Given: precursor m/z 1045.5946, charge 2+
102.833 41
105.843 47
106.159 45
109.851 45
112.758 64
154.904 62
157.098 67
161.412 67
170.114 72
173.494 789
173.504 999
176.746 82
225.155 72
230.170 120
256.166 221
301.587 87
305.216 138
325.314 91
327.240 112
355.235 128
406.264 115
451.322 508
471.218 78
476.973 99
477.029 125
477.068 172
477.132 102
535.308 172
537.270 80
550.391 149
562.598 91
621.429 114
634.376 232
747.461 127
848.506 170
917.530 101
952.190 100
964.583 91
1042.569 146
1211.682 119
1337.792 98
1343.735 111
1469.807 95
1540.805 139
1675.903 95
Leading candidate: [TMTpro]-TEVLTSLYEEAVK[TMTpro] [firm]
Mods: a TMTpro tag on the N-terminus and a TMTpro tag on K13 | Molecular formula: C82[13C]14H158N16[15N]4O30 | Theoretical neutral mass: 2089.1804 Da | Precursor mass error: -2.7 ppm | Intensity explained: 35% | Bond coverage: 10 of 12 | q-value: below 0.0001 | Organism: Bos taurus | Residues whose order the peaks leave open: S6-L7
Annotated peaks: 305.216 is tag ion | 406.264 is b1 | 451.322 is y1 | 535.308 is b2 | 550.391 is y2 | 621.429 is y3 | 634.376 is b3 | 747.461 is b4 | 848.506 is b5 | 917.530 is b6-H2O | 1042.569 is y6 | 1211.682 is b8 | 1343.735 is y9 | 1540.805 is b11

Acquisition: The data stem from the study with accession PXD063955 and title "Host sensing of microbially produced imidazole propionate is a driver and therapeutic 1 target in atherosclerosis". Species of origin: Mus musculus. Proteolytic enzyme: trypsin. Spectra were recorded on Orbitrap Fusion using HCD fragmentation.